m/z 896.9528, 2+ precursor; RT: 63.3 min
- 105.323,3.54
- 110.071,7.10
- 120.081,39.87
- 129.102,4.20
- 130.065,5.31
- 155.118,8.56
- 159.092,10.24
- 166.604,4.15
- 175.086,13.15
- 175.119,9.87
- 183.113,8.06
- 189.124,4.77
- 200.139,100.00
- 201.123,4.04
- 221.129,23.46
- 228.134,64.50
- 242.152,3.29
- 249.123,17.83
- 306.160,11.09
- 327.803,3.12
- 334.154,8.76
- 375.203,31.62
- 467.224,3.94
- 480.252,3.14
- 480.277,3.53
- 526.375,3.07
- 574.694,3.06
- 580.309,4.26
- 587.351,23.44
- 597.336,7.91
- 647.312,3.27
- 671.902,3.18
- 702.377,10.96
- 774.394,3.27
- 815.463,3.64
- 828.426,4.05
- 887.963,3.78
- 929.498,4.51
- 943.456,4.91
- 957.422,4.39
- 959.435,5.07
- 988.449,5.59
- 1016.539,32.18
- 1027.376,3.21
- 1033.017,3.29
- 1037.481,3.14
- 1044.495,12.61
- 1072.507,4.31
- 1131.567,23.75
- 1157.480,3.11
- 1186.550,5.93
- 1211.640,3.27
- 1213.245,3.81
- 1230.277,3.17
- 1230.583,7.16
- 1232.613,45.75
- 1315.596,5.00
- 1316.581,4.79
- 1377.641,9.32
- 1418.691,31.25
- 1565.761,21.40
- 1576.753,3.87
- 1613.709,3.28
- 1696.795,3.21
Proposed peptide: NIFWTDSNLDRIEVA
Confidence: confident, 99%
Also possible: none
PTMs: none
Calculated mass: 1791.8792 Da
Source protein: Nidogen-1 (NID1, P14543)
Neutral mass: 1791.891 Da
Peak annotations: y2 (189.124), y5 (587.351), y6 (702.377), y7 (815.463), y8 (929.498), y9 (1016.539), y10 (1131.567), y11 (1232.613), y12 (1418.691), y13 (1565.761), b2 (228.134), b3 (375.203), a2 (200.139), int FW-CO (306.160), int FW (334.154), imm F (120.081), imm W (159.092)

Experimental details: The sample was taken from Homo sapiens. Experimental condition: clinical group: histologically normal; time: adult; material: lung; extract: basic reversed-phase peptide fractionation; method: basic reversed-phase fractionation, LTQ Orbitrap Velos; fraction: 18. Precursors were fragmented using HCD.